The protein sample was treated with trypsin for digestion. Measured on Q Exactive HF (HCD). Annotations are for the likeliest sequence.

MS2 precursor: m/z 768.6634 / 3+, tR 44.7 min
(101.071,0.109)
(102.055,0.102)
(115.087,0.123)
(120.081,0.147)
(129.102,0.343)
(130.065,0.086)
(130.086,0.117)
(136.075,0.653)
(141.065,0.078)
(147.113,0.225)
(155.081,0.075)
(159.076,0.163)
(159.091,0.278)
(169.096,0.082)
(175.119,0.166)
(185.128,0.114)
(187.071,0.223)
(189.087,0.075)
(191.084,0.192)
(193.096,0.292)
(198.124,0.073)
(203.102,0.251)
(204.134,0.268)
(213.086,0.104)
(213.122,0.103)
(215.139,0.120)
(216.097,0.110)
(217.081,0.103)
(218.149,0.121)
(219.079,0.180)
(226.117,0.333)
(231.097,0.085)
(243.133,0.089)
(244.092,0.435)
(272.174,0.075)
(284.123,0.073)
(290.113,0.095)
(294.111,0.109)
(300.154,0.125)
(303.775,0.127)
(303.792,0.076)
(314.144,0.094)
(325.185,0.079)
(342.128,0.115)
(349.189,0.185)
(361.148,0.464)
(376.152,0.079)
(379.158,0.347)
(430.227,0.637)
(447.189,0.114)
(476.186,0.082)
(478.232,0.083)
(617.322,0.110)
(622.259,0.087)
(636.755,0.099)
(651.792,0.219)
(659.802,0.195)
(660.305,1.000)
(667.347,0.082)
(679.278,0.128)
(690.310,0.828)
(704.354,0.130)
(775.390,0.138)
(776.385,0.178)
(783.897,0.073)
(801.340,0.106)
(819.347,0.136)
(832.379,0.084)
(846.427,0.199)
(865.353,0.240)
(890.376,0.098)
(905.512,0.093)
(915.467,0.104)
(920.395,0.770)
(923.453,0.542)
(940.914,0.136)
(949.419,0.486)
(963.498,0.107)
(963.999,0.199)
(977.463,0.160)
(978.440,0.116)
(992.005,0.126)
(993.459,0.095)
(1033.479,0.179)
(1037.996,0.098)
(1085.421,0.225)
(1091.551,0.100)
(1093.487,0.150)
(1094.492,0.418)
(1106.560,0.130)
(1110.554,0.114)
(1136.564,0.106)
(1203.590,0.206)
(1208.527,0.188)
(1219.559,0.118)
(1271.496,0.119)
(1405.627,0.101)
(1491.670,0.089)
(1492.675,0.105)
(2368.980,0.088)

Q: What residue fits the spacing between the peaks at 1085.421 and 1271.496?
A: The observed gap, 186.075, agrees with the residue mass of tryptophan (W), 186.079.

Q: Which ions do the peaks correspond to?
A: immonium Q = 101.07 | immonium E = 102.06 | y1-H2O = 129.10 | y1-NH3 = 130.09 | immonium Y = 136.08 | y1 = 147.11 | a2 = 159.08 | immonium W = 159.09 | b2 = 187.07 | a3 = 216.10 | y2 = 218.15 | b3 = 244.09 | EPD internal = 342.13 | y3 = 349.19 | YPD internal = 376.15 | y4 = 478.23 | y6 = 690.31 | y7-H2O = 801.34 | y7 = 819.35 | y8 = 920.40 | y17-NH3^2+ = 940.91 | y17^2+ = 949.42 | y9 = 1033.48 | b11 = 1085.42 | y10 = 1219.56 | b12 = 1271.50 | y13 = 1491.67 | y13 isotope = 1492.68

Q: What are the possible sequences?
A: ADGYPDGHSGQWITEPDEMAK
Confidence in the match: 99%

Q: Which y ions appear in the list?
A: y1, y2, y3, y4, y6, y7, y8, y9, y10, y13 and y17.

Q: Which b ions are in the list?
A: b2, b3, b11 and b12.

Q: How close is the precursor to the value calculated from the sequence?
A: Theory gives m/z 768.6673; the error is then -5.1 ppm.

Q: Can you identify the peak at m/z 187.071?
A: The ion b2 accounts for m/z 187.071: the first 2 residues (AD), charge 1+.